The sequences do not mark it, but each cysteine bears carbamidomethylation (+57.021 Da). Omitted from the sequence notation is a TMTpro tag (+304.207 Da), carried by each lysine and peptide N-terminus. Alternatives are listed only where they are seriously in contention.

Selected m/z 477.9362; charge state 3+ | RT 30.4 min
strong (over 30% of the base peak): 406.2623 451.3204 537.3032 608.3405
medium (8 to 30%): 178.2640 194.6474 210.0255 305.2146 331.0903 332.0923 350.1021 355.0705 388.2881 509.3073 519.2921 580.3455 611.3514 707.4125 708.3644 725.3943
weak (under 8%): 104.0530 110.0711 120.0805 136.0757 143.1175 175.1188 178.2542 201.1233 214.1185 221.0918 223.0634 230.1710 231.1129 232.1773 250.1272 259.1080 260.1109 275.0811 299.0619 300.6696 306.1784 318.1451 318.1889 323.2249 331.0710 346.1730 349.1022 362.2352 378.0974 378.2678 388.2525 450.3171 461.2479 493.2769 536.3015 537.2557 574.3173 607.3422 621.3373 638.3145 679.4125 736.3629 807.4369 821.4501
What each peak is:
608.3405 → b3
537.3032 → b2
451.3204 → y1
406.2623 → b1
611.3514 → y2
708.3644 → y3-17
580.3455 → a3
305.2146 → cleaved tag
725.3943 → y3
707.4125 → b4
519.2921 → b2-18
509.3073 → a2
104.0530 → imm M
807.4369 → y4-17
306.1784 → y2^2
679.4125 → a4
821.4501 → b5
275.0811 → int NC
214.1185 → int VN
378.2678 → a1
Leading candidate: TMAVNCK
Chance of being right: 0.99
Alternatives: none found
Mods: only the fixed ones | Chemical formula: C48[13C]14H108N12[15N]4O17S2 | Calculated monoisotopic mass: 1430.7871 Da | Mass error: -0.2 ppm | Intensity explained: 63% | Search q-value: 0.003 | Source protein: Titin (Ttn, A2ASS6)

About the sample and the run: Organism of origin: Mus musculus. Digestion of the proteins employed trypsin. Instrument = Orbitrap Fusion Lumos; fragmentation = HCD.